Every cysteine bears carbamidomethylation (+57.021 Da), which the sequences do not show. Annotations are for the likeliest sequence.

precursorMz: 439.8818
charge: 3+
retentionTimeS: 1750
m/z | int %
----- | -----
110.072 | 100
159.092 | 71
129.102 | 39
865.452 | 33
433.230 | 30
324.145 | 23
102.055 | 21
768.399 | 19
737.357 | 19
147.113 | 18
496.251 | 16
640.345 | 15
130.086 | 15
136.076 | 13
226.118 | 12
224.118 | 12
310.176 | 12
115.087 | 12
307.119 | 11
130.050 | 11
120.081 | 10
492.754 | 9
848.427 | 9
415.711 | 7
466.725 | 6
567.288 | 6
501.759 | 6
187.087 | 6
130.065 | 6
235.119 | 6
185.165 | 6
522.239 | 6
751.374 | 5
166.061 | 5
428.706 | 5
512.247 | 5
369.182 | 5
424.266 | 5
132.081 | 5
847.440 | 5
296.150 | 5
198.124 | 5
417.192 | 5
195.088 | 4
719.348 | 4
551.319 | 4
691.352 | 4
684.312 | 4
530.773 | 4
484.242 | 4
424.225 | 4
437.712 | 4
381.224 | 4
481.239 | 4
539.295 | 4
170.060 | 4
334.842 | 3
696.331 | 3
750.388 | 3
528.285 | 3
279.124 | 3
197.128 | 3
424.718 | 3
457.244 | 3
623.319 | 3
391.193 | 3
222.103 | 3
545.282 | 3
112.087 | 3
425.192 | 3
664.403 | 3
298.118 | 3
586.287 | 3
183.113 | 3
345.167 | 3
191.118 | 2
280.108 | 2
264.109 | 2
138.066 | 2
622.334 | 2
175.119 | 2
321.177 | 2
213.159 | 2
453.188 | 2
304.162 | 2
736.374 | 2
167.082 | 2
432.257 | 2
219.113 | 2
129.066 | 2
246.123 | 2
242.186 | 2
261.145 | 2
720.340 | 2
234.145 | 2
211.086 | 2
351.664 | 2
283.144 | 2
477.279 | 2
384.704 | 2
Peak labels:
y1 +K: 147.113
y2 +S: 234.145
y3 +S: 321.177
y4 +R: 477.279
y5 +Y: 640.345
y6 +Q: 768.399
y6 2+: 384.704
y7 +P: 865.452
y7 2+: 433.230
y8 2+ +H: 501.759
y8 3+: 334.842
b1 +[Acetyl]-S: 130.050
b3 +WH: 453.188
y1-H2O: 129.102
y1-NH3: 130.086
y5-H2O: 622.334
y5-NH3: 623.319
y6-H2O: 750.388
y6-NH3: 751.374
y7-H2O: 847.440
y7-NH3: 848.427
y7-H2O 2+: 424.225
y7-NH3 2+: 424.718
y8-H2O 2+: 492.754
y9-NH3 2+: 586.287
b2-H2O: 298.118
a1: 102.055
a3: 425.192
internal PQ-CO: 198.124
internal PQ: 226.118
internal HP: 235.119
internal WH-CO: 296.150
internal WH: 324.145
internal PQYR: 545.282
internal PQYRSS: 719.348
H immonium: 110.072
R-NH3 immonium: 112.087
Y immonium: 136.076
W immonium: 159.092
First choice: [Acetyl]-SWHPQYRSSK - 99%
Formula: C59H84N18O17
Theoretical neutral mass: 1316.6262 Da
From protein: Coronin-2A (Coro2a, Q8C0P5)
Location: 2-11
Taxon: Mus musculus
Precursor neutral mass: 1316.624 Da
Order not shown by the fragments: none

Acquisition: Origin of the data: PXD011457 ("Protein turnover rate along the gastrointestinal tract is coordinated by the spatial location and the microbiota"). The origin of the sample is Mus musculus. Enzyme used for proteolysis: trypsin. Spectra were acquired by HCD fragmentation.